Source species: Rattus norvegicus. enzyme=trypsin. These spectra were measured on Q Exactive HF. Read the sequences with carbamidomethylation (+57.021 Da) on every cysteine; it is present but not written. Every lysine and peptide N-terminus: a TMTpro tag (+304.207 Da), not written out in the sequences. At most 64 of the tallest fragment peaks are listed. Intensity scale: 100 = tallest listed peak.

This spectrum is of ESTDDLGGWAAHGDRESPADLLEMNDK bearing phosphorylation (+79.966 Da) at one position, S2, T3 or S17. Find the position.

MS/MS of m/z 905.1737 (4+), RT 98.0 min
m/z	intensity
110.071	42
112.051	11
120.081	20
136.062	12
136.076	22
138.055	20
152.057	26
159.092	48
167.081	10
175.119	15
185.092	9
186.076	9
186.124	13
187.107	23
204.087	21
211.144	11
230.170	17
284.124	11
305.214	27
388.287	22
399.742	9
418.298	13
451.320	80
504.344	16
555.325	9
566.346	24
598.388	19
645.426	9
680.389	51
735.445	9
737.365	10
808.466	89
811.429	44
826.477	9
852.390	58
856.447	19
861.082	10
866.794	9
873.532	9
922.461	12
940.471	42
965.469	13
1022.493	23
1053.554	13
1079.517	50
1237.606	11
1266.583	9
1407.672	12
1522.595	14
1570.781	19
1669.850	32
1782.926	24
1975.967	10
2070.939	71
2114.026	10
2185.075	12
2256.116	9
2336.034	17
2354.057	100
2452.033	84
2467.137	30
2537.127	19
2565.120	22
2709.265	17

Site: S17. Peptide: ESTDDLGGWAAHGDRES(ph)PADLLEMNDK. The observation of b5 at 852.390, b7 at 1022.493 and b8 at 1079.517 is consistent with S17 and inconsistent with T3. S17 fits b5 at 852.390, b7 at 1022.493 and b8 at 1079.517; the alternative, S2, fails to.

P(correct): 0.99
Matched peaks: {"2354.057": "b20-H3PO4", "2452.033": "b20", "451.320": "y1", "2070.939": "b17-H3PO4", "852.390": "b5", "680.389": "y3", "1079.517": "b8", "159.092": "immonium W", "811.429": "y4", "110.071": "immonium H", "940.471": "y5", "2467.137": "b21-H3PO4", "305.214": "cleaved tag", "566.346": "y2", "1022.493": "b7", "2565.120": "b21", "2537.127": "a21", "2336.034": "y18-NH3", "2709.265": "b23-H3PO4", "965.469": "b6", "1053.554": "y6", "1407.672": "b11", "922.461": "y5-H2O", "284.124": "int PAD", "1975.967": "y15-H3PO4", "737.365": "b4"}